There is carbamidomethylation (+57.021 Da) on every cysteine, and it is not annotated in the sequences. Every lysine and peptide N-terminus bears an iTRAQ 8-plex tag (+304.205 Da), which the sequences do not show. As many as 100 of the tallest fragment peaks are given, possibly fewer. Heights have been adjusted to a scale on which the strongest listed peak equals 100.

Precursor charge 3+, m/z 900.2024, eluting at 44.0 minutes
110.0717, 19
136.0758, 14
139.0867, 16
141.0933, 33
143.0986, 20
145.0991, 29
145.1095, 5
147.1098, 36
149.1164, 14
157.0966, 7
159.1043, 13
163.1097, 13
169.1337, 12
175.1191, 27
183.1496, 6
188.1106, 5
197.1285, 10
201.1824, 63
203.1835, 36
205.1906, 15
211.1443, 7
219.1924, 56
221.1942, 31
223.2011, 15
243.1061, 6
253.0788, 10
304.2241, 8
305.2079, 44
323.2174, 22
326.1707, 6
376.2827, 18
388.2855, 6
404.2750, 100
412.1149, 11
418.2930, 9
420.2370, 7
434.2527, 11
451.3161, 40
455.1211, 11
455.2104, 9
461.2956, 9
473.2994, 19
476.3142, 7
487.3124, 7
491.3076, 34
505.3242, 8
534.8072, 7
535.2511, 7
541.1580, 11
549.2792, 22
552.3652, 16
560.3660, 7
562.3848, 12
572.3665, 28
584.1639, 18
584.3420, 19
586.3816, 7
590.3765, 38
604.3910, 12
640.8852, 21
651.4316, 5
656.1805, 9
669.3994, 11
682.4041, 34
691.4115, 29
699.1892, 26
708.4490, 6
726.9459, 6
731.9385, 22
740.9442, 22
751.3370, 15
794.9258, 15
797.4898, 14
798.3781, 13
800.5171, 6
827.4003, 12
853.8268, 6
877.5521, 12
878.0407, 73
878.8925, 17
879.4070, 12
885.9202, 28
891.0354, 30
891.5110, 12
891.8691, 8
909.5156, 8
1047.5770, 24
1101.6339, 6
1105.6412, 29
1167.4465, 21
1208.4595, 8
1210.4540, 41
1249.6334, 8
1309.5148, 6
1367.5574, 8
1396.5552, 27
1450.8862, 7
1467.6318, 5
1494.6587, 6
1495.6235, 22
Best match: DDKTVITVLPVEEVTK
Est. probability: 99%
Formula: C100[13C]21H208N27[15N]3O37
Calculated monoisotopic mass: 2697.5932 Da
Precursor mass error: -2.9 ppm
Explained intensity: 16%
Cleavages seen: 11 of 15
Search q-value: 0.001
Protein match: Proteasome subunit alpha type (C7M84_016797, A0A423SM29)
Position in protein: 221-236
Protein's organism: Penaeus vannamei
Residues whose order the peaks leave open: D2-T4, P10-V11
Peak labels:
420.2370	b1
451.3161	y1
534.8072	b4^2+
552.3652	y2
584.3420	b5^2+
640.8852	b6^2+
651.4316	y3
682.4041	b7-H2O^2+
691.4115	b7^2+
731.9385	b8-H2O^2+
740.9442	b8^2+
797.4898	b9^2+
891.5110	y5-H2O
909.5156	y5
1105.6412	y7

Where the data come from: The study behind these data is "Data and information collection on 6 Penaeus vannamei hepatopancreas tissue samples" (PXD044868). Species: Penaeus vannamei. Sample conditions: material: hepatopancreas; treatment: white spot syndrome virus infection; time: 12 h post infection. The digest was prepared with trypsin. Data acquired on Q Exactive HF.